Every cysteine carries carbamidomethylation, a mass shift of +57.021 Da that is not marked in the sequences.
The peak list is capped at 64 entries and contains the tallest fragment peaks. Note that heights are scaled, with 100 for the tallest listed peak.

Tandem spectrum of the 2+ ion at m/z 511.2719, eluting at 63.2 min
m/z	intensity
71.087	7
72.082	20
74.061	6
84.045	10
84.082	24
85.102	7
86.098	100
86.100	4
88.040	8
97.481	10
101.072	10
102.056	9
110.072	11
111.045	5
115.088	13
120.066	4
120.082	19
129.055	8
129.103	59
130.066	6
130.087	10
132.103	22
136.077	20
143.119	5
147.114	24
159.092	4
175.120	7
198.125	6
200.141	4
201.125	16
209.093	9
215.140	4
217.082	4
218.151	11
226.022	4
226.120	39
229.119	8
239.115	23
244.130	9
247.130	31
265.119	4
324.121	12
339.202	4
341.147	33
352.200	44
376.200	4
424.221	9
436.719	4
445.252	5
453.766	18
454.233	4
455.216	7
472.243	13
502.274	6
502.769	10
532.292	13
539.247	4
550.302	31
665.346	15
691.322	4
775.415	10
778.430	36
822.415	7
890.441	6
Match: THLPTPQDL (firm)
Calculated mass: 1020.5240 Da
Precursor error: +5.1 ppm
Explained intensity: 45%
Backbone bonds with an ion: 5 of 8
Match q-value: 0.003
Neutral mass: 1020.529 Da
Fragment annotation: 132.103 = y1 +L, 247.130 = y2 +D, 472.243 = y4 +PQ, 239.115 = b2 +TH, 352.200 = b3 +L, 550.302 = b5 +PT, 775.415 = b7 +PQ, 890.441 = b8 +D, 229.119 = y2-H2O, 454.233 = y4-H2O, 455.216 = y4-NH3, 532.292 = b5-H2O, 436.719 = b8-H2O^2, 74.061 = a1, 341.147 = internal-PQD, 424.221 = internal-PTPQ, 539.247 = internal-PTPQD, 84.045 = imm(Q-NH3), 86.098 = imm(L/I), 88.040 = imm(D), 101.072 = imm(Q), 110.072 = imm(H)

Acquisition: Experimental condition: organism: Montipora capitata; material: skeletal matrix; treatment: non-bleached. For digestion, trypsin was used. Recorded with HCD fragmentation (instrument: Q Exactive).